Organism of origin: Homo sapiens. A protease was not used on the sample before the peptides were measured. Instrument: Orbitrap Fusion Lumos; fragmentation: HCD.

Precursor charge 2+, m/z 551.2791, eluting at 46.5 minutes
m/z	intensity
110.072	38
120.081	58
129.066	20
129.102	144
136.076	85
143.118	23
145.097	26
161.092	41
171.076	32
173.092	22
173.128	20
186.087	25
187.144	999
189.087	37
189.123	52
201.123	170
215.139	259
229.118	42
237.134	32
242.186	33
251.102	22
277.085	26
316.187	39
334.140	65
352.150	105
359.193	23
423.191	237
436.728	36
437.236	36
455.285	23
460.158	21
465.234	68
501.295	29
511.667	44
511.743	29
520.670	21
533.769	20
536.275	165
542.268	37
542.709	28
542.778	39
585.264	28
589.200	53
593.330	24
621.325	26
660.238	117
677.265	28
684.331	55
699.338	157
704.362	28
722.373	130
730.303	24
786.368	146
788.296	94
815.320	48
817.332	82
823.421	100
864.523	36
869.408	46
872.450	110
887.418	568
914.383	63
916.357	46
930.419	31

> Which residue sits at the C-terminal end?
That is methionine (M).

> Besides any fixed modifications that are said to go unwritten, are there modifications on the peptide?
Yes, it is modified: oxidation on M9.

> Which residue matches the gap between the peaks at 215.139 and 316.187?
The gap comes to 101.048. The residue that fits is threonine (T), residue mass 101.048.

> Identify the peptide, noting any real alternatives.
TITSYIKEM(+15.99), 99%

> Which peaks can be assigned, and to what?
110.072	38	?
120.081	58	?
129.066	20	?
129.102	144	?
136.076	85	immonium Y
143.118	23	?
145.097	26	?
161.092	41	int TS-CO
171.076	32	int TS-H2O
173.092	22	?
173.128	20	?
186.087	25	?
187.144	999	a2
189.087	37	int TS
189.123	52	?
201.123	170	?
215.139	259	b2
229.118	42	?
237.134	32	?
242.186	33	int IK
251.102	22	int SY
277.085	26	y2-H2O
316.187	39	b3
334.140	65	int TSY-H2O
352.150	105	int TSY
359.193	23	y3-CH4SO
423.191	237	y3
436.728	36	?
437.236	36	?
455.285	23	?
460.158	21	?
465.234	68	int ITSY
501.295	29	?
511.667	44	?
511.743	29	?
520.670	21	?
533.769	20	?
536.275	165	y4
542.268	37	prec-H2O(2+)
542.709	28	?
542.778	39	?
585.264	28	?
589.200	53	?
593.330	24	?
621.325	26	?
660.238	117	?
677.265	28	?
684.331	55	?
699.338	157	y5
704.362	28	?
722.373	130	y6-CH4SO
730.303	24	?
786.368	146	y6
788.296	94	?
815.320	48	?
817.332	82	?
823.421	100	y7-CH4SO
864.523	36	?
869.408	46	y7-H2O
872.450	110	?
887.418	568	y7
914.383	63	?
916.357	46	?
930.419	31	?

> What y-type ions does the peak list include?
y3, y4, y5, y6 and y7.